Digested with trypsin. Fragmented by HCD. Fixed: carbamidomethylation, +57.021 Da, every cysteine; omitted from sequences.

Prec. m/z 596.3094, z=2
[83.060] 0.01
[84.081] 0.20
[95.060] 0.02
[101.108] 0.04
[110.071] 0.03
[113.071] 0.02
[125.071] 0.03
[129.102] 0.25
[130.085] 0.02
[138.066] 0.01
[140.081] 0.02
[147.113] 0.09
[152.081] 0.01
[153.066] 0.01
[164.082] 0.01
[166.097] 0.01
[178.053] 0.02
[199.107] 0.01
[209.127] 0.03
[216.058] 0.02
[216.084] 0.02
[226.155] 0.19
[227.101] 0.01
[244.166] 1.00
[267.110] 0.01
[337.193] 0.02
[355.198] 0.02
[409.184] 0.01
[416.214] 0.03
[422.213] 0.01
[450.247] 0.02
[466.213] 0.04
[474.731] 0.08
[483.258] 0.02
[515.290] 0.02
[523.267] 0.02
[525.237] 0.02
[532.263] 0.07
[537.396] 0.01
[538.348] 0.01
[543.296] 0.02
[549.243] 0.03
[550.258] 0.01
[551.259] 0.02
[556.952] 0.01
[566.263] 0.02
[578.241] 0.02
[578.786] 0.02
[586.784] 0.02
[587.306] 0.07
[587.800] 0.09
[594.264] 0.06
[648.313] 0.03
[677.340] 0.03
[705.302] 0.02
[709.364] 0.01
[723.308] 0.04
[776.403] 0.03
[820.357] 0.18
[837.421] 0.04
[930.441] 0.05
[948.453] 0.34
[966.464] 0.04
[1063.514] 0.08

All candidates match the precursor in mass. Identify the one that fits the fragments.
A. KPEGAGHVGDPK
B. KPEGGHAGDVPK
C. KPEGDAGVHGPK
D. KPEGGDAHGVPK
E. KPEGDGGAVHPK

Answer: A

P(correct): 0.99
Peaks accounted for: 147.11 y(1), 244.17 y(2), 416.21 y(4), 709.36 y(7), 837.42 y(9), 966.46 y(10), 1063.51 y(11), 532.26 y(11)^2, 226.16 b(2), 355.20 b(3), 483.26 b(5), 677.34 b(7), 776.40 b(8), 948.45 b(10), 474.73 b(10)^2, 129.10 y(1)-18, 130.09 y(1)-17, 209.13 b(2)-17, 930.44 b(10)-18, 466.21 b(10)-17^2, 101.11 a(1), 587.31 precursor-18^2, 587.80 precursor-17^2, 199.11 int(PE-28), 227.10 int(PE), 409.18 int(HVGD), 549.24 int(PEGAGH), 84.08 Imm-K-17, 110.07 Imm-H